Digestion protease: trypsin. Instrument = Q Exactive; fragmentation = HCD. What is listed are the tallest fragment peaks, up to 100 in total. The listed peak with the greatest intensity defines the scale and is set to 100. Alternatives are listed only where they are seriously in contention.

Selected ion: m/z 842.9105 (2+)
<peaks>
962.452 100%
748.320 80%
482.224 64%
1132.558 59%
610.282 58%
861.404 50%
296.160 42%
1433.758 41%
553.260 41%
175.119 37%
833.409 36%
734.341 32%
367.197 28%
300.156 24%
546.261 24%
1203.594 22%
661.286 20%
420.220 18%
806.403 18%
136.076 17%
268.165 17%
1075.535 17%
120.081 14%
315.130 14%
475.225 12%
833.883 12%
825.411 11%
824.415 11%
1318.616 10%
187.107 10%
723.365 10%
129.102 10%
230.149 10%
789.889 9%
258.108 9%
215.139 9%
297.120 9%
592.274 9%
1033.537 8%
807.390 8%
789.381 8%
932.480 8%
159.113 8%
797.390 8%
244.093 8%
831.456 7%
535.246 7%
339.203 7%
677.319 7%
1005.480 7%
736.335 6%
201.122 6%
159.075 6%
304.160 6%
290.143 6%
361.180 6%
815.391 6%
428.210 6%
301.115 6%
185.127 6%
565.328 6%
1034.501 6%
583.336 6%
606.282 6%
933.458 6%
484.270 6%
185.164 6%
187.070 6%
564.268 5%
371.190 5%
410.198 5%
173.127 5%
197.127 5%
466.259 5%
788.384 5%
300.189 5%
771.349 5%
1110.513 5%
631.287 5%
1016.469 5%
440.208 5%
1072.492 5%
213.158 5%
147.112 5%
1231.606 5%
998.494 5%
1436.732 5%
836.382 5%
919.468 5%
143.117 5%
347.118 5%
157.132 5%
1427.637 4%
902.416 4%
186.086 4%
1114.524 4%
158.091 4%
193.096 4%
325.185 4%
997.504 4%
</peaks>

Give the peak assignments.
y1 +R	175.119
y2 +D	290.143
y3 +A	361.180
y4 +N	475.225
y5 +A	546.261
y6 +D	661.286
y7 +S	748.320
y8 +I	861.404
y9 +T	962.452
y10 +L	1075.535
y11 +G	1132.558
y12 +A	1203.594
y13 +D	1318.616
b3 +[Gln->pyro-Glu]-QAI	296.160
b4 +A	367.197
b5 +D	482.224
b6 +A	553.260
b7 +G	610.282
b8 +L	723.365
b9 +T	824.415
y1-NH3	158.091
b6-H2O	535.246
b7-H2O	592.274
b9-H2O	806.403
b9-NH3	807.390
a3	268.165
a4	339.203
internal AI-CO	157.132
internal AD-CO	159.075
internal IS-CO	173.127
internal AI	185.127
internal AN	186.086
internal AD	187.070
internal LT-H2O	197.127
internal IS	201.122
internal LT	215.139
internal DAG	244.093
internal ADA	258.108
internal IAD	300.156
internal DAN	301.115
internal ADAG	315.130
internal AIAD	371.190
b9+i	825.411

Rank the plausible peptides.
{"[Gln->pyro-Glu]-QAIADAGLTISDANADR": 0.99}